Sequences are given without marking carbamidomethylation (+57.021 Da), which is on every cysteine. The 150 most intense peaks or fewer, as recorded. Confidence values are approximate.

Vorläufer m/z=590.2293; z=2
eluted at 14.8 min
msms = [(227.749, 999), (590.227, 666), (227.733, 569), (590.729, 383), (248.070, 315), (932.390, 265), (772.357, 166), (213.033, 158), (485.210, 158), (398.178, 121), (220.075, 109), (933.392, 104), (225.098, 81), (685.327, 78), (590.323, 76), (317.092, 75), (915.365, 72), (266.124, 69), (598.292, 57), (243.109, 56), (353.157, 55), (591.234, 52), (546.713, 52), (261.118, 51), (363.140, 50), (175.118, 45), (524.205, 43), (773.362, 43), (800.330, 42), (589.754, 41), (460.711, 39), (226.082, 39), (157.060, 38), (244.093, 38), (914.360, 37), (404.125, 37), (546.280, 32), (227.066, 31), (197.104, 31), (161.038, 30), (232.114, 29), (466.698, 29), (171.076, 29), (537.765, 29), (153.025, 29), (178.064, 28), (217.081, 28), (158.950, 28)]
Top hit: SCCSSISHQN (high, 99%)
Mods: only the fixed ones
Precursor error: -0.3 ppm
Matched intensity: 52%
Bonds covered: 9 of 9
Observed mass: 1178.444 Da
Assignments:
* 220.08 = a(2)
* 243.11 = y(2)-H2O
* 244.09 = y(2)-NH3
* 248.07 = b(2)
* 261.12 = y(2)
* 353.16 = internal-SHQ
* 398.18 = y(3)
* 466.70 = y(8) 2+
* 485.21 = y(4)
* 524.21 = b(9) 2+
* 546.71 = y(9) 2+
* 590.23 = parent 2+
* 590.73 = parent 2+ iso1
* 591.23 = parent 2+ iso2
* 598.29 = y(5)
* 685.33 = y(6)
* 772.36 = y(7)
* 773.36 = y(7) iso1
* 915.37 = y(8)-NH3
* 932.39 = y(8)
* 933.39 = y(8) iso1

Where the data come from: Protease for the digest: trypsin. MS/MS fragmentation: HCD.